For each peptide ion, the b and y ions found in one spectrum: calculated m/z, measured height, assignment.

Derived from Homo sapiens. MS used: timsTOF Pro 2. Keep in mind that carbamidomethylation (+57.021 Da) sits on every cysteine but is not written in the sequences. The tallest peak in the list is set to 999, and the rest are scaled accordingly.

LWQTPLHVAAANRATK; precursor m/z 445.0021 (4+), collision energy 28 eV
mass=248.160;height=430 y2
mass=438.740;height=867 b7(2+)
mass=451.264;height=680 y9(2+)
mass=519.794;height=721 y10(2+)
mass=559.311;height=402 b10(2+)
mass=576.336;height=999 y11(2+)
mass=589.342;height=333 y5
mass=624.862;height=513 y12(2+)
mass=660.379;height=347 y6
mass=731.416;height=798 y7
mass=802.453;height=479 y8
mass=901.521;height=506 y9
mass=1038.580;height=257 y10
mass=1248.717;height=319 y12

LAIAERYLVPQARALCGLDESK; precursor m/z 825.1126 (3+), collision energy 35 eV
mass=363.187;height=578 y3
mass=828.941;height=570 y15(2+)
mass=833.494;height=702 b15(2+)
mass=910.472;height=905 y16(2+)
mass=998.562;height=999 b18(2+)
mass=1029.609;height=702 b9
mass=1056.075;height=702 b19(2+)
mass=1120.596;height=898 b20(2+)

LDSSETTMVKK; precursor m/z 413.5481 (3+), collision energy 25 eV
mass=374.276;height=477 y3
mass=418.731;height=371 y7(2+)
mass=462.247;height=198 y8(2+)
mass=505.317;height=254 y4
mass=505.763;height=999 y9(2+)
mass=563.276;height=353 y10(2+)
mass=606.364;height=279 y5
mass=707.412;height=413 y6
mass=836.455;height=191 y7
mass=923.487;height=208 y8

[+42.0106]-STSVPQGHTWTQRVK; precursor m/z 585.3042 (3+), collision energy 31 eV
mass=318.130;height=99 b3
mass=459.761;height=189 y7(2+)
mass=528.291;height=186 y8(2+)
mass=530.341;height=85 y4
mass=556.802;height=124 y9(2+)
mass=620.831;height=70 y10(2+)
mass=631.389;height=100 y5
mass=669.357;height=999 y11(2+)
mass=718.891;height=206 y12(2+)
mass=754.866;height=173 b13(2+)
mass=762.408;height=155 y13(2+)
mass=812.931;height=13 y14(2+)
mass=817.468;height=87 y6
mass=918.516;height=103 y7
mass=1055.574;height=76 y8
mass=1112.596;height=132 y9
mass=1240.655;height=99 y10

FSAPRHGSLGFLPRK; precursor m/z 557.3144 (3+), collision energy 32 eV
mass=235.108;height=44 b2
mass=257.179;height=87 y4(2+)
mass=303.214;height=36 y2
mass=306.145;height=35 b3
mass=348.682;height=26 b6(2+)
mass=359.224;height=129 y6(2+)
mass=377.193;height=86 b7(2+)
mass=400.267;height=248 y3
mass=403.198;height=100 b4
mass=415.766;height=53 y7(2+)
mass=420.709;height=161 b8(2+)
mass=459.282;height=67 y8(2+)
mass=477.251;height=84 b9(2+)
mass=487.793;height=62 y9(2+)
mass=505.762;height=203 b10(2+)
mass=513.351;height=134 y4
mass=556.322;height=106 y10(2+)
mass=559.299;height=56 b5
mass=579.296;height=136 b11(2+)
mass=634.373;height=101 y11(2+)
mass=635.838;height=85 b12(2+)
mass=660.419;height=229 y5
mass=682.899;height=599 y12(2+)
mass=684.365;height=29 b13(2+)
mass=696.358;height=47 b6
mass=717.441;height=618 y6
mass=718.418;height=592 y13(2+)
mass=753.379;height=40 b7
mass=761.934;height=999 y14(2+)
mass=762.415;height=90 b14(2+)
mass=830.525;height=101 y7
mass=840.411;height=141 b8
mass=917.557;height=47 y8
mass=953.495;height=49 b9
mass=974.578;height=62 y9
mass=1010.517;height=78 b10
mass=1111.637;height=82 y10
mass=1157.585;height=29 b11
mass=1267.738;height=19 y11